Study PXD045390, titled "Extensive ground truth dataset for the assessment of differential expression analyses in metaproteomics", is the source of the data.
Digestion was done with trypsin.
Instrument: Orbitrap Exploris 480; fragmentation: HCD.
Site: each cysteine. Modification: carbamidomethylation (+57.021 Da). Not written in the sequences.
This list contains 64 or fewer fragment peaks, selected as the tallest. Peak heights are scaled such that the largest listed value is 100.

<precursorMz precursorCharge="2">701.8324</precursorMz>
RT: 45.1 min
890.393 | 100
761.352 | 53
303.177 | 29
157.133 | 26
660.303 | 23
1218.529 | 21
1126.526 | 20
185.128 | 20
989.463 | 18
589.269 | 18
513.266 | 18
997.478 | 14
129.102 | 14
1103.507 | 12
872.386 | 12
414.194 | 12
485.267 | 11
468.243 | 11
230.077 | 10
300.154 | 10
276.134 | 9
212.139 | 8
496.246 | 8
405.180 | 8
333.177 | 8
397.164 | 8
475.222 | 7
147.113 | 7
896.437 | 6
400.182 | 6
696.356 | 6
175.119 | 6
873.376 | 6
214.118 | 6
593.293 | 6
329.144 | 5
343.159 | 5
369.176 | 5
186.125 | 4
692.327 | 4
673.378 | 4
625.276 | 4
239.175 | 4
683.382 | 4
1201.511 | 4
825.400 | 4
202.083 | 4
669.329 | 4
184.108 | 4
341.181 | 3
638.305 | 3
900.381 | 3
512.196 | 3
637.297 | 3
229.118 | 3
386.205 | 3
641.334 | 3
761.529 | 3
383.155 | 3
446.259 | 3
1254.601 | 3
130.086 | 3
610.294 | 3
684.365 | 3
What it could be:
1. ALDNVETANGDQR (almost certain, 99%)
Mods: none | Chemical formula: C55H91N19O24 | Cleavages seen: 10 of 12 | Order taken from the database: A1-L2, G10-D11
Peak labels:
* 890.393 = y8
* 761.352 = y7
* 303.177 = y2
* 157.133 = a2
* 660.303 = y6
* 1218.529 = y11
* 185.128 = b2
* 989.463 = y9
* 589.269 = y5
* 513.266 = b5
* 1103.507 = y10
* 872.386 = y8-H2O
* 414.194 = b4
* 485.267 = a5
* 230.077 = DN internal
* 300.154 = b3
* 496.246 = b5-NH3
* 475.222 = y4
* 175.119 = y1
* 873.376 = y8-NH3
* 214.118 = NV internal
* 329.144 = DNV internal
* 343.159 = LDN internal
* 186.125 = NV-CO internal
* 625.276 = b6-NH3
* 1201.511 = y11-NH3
* 202.083 = DN-CO internal
* 229.118 = LD internal
* 386.205 = a4
Likely also present: M(ox)KETAESYLGEK, 2+, precursor 701.33. Ions: y1 147.113, y3 333.177, b3 405.180, y4 446.259, y6 696.356, y7 825.400, y8 896.437, y9 997.478, y10 1126.526